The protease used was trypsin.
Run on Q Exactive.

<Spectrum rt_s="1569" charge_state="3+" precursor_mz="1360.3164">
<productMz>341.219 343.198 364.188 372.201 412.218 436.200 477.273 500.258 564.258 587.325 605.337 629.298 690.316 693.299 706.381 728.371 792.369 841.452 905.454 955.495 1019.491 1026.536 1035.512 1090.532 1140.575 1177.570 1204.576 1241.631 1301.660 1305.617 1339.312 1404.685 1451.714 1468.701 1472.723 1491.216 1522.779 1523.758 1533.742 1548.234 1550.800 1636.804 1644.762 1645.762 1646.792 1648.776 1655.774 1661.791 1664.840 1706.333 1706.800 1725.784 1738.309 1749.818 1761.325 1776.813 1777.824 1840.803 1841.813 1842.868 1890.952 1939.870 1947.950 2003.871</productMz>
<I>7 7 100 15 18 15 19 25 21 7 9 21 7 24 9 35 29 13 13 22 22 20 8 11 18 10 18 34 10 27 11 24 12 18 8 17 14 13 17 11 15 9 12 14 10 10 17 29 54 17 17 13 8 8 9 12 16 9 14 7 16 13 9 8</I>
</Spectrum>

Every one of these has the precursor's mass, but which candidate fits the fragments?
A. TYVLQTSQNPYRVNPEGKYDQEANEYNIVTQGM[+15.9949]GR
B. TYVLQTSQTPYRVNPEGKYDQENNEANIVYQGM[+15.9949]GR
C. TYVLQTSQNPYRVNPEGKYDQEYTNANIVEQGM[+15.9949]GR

Option C.

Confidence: confident, 99%
Assignments:
m/z 341.219: int. VLQ
m/z 343.198: int. LQT
m/z 364.188: b3
m/z 372.201: y4-CH4SO
m/z 412.218: int. PEGK
m/z 436.200: y4
m/z 477.273: b4
m/z 500.258: y5-CH4SO
m/z 564.258: y5
m/z 587.325: b5-H2O
m/z 605.337: b5
m/z 629.298: y6-CH4SO
m/z 693.299: y6
m/z 706.381: b6
m/z 728.371: y7-CH4SO
m/z 792.369: y7
m/z 841.452: y8-CH4SO
m/z 905.454: y8
m/z 955.495: y9-CH4SO
m/z 1019.491: y9
m/z 1026.536: y10-CH4SO
m/z 1035.512: b9
m/z 1090.532: y10
m/z 1140.575: y11-CH4SO
m/z 1177.570: b20++
m/z 1204.576: y11
m/z 1241.631: y12-CH4SO
m/z 1305.617: y12
m/z 1404.685: y13-CH4SO
m/z 1451.714: b12
m/z 1468.701: y13
m/z 1533.742: b13-NH3
m/z 1550.800: b13
m/z 1661.791: y15-CH4SO
m/z 1664.840: b14
m/z 1725.784: y15
m/z 1749.818: b30-NH3++
m/z 1776.813: y16-CH4SO
m/z 1777.824: y16-CH4SO iso1
m/z 1840.803: y16
m/z 1841.813: y16 iso1
m/z 1890.952: b16
m/z 1939.870: y17-CH4SO
m/z 1947.950: b17
m/z 2003.871: y17